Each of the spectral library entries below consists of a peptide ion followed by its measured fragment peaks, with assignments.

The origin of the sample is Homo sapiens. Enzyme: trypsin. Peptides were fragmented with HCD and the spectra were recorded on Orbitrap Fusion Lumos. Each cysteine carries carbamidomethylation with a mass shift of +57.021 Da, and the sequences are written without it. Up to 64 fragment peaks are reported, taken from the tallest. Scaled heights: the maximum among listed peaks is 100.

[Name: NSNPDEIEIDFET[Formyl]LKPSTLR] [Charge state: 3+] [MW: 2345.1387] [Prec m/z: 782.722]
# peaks
(157.061, 8);
(159.092, 5);
(174.087, 12) a2+;
(175.119, 9) y1+;
(184.072, 6) b2-H2O+;
(185.056, 15) b2-NH3+;
(185.092, 7) internal PS;
(195.077, 5);
(197.128, 6) internal TL-H2O;
(202.082, 57) b2+;
(213.087, 23) internal PD;
(215.139, 9) internal TL;
(226.119, 6);
(243.134, 10) internal EI;
(245.077, 8) internal DE;
(281.088, 7);
(298.115, 6) b3-H2O+;
(299.099, 10) b3-NH3+;
(312.155, 4);
(314.135, 5);
(316.125, 17) b3+;
(340.151, 6) internal DEI-H2O;
(342.130, 52) internal PDE;
(358.161, 9) internal DEI;
(409.209, 6);
(427.219, 9);
(430.230, 7);
(455.215, 21) internal PDEI;
(456.172, 5) internal NPDE;
(476.283, 4) y4+;
(487.210, 6);
(566.247, 6);
(573.337, 100) y5+;
(584.258, 23) internal PDEIE;
(588.269, 6);
(610.340, 12) y10++;
(667.852, 15) y11++;
(677.681, 5) y17+++;
(678.352, 9);
(697.343, 7) internal PDEIEI;
(698.323, 7);
(701.430, 26) y6+;
(724.393, 15) y12++;
(779.909, 7) y13-H2O++;
(788.917, 25) y13++;
(812.370, 11);
(814.516, 10) y7+;
(845.456, 11) y14++;
(845.957, 16) y14++ 13C;
(901.467, 6) y15-NH3++;
(909.975, 9) y15++;
(925.542, 11) y8-H2O+;
(926.533, 5) y8-NH3+;
(943.554, 23) y8+;
(967.494, 9) y16++;
(1016.018, 23) y17++;
(1072.598, 24) y9+;
(1219.666, 35) y10+;
(1317.670, 5) y11-NH3+;
(1334.693, 53) y11+;
(1447.777, 27) y12+;
(1558.818, 4) y13-H2O+;
(1576.819, 24) y13+;
(1689.899, 5) y14+
Probability correct: 0.90